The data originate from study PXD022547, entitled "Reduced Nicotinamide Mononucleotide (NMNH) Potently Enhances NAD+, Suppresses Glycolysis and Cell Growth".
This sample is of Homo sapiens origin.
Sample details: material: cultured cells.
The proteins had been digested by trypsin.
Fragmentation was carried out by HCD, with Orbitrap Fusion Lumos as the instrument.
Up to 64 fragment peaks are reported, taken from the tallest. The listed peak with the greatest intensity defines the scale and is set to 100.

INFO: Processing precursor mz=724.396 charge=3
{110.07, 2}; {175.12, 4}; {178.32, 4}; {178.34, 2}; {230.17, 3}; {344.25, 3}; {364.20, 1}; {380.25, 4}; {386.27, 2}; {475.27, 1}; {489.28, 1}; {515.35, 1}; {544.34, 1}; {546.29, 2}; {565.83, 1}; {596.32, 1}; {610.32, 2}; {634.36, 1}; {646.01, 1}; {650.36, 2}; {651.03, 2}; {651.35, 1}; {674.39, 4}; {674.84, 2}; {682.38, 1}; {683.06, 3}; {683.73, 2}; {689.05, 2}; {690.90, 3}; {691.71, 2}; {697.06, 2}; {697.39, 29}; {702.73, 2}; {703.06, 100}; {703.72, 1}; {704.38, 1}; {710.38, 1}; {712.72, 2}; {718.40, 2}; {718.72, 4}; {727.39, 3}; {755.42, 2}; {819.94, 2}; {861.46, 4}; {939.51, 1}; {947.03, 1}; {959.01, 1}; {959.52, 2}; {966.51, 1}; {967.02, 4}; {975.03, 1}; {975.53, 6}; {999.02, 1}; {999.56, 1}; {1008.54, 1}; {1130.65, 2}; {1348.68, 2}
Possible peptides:
1. [TMT6plex]-RM[Oxidation]EELHNQEVQK[TMT6plex]R (0.90)
Mods: a TMT 6/10/11-plex tag on the N-terminus, oxidation on M2 and a TMT 6/10/11-plex tag on K12
Elemental formula: C85[13C]8H157N27[15N]2O28S
Bond coverage: 8 of 12
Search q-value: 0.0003
From protein: Non-POU domain-containing octamer-binding protein (NONO, Q15233)
Location: 325-337
Precursor neutral mass: 2170.166 Da
Order taken from the database: N7-E9, V10-K12
Fragment annotation: H immonium (110.07), y1 (175.12), cleaved tag (230.17), y4 2+ (380.25), b1 (386.27), y2-NH3 (515.35), y7 2+ (565.83), y8 2+ (634.36), y9-NH3 2+ (682.38), y9 2+ (690.90), parent-CH4SO 3+ (703.06), parent-H2O 3+ (718.40), parent-NH3 3+ (718.72), b4-CH4SO (727.39), y10 2+ (755.42), y11 2+ (819.94), y7 (1130.65), b9-CH4SO (1348.68)